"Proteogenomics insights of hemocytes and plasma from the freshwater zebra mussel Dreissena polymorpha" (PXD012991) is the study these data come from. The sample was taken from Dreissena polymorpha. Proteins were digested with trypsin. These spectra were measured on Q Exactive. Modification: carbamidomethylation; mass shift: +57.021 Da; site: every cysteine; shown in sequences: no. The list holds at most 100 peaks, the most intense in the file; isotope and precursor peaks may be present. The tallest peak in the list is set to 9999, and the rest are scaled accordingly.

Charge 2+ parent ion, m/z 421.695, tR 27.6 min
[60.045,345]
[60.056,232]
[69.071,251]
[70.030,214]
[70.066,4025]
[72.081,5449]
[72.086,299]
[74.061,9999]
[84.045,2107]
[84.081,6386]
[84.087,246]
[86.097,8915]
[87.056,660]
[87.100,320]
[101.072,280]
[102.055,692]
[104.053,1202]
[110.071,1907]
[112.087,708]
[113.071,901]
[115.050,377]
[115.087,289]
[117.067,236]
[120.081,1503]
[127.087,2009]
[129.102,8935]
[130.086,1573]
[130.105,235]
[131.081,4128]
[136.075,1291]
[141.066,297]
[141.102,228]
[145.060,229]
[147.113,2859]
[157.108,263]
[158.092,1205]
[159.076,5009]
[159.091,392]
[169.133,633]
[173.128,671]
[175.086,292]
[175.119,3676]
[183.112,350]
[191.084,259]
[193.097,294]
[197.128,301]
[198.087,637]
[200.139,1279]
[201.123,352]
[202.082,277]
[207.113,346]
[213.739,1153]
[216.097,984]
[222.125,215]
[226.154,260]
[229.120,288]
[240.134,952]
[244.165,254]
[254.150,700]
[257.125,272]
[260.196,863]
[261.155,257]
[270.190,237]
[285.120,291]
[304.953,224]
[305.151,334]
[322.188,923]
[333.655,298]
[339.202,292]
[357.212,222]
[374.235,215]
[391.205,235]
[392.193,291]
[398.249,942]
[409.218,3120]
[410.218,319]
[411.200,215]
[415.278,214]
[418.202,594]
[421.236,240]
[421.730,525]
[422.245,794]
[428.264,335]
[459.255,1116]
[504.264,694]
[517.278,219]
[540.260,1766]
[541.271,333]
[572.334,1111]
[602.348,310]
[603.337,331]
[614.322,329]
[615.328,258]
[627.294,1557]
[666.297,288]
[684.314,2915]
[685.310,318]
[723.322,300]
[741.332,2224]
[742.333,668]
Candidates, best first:
* TGGSMSFR | very high, 99%
Modifications: none; Elemental formula: C34H55N11O12S; Explained intensity: 39%; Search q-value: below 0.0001; Observed mass: 841.375 Da; Residues the ladder does not order: none
Annotated peaks: 175.12 y1, 322.19 y2, 409.22 y3, 540.26 y4, 627.29 y5, 684.31 y6, 741.33 y7, 159.08 b2, 216.10 b3, 157.11 y1-H2O, 158.09 y1-NH3, 391.21 y3-H2O, 392.19 y3-NH3, 666.30 y6-H2O, 333.66 y6-H2O++, 723.32 y7-H2O, 141.07 b2-H2O, 198.09 b3-H2O, 285.12 b4-H2O, 74.06 a1, 131.08 a2, 202.08 GGS internal, 60.05 imm S, 104.05 imm M, 112.09 imm R-NH3, 120.08 imm F, 410.22 y3 13C, 742.33 y7 13C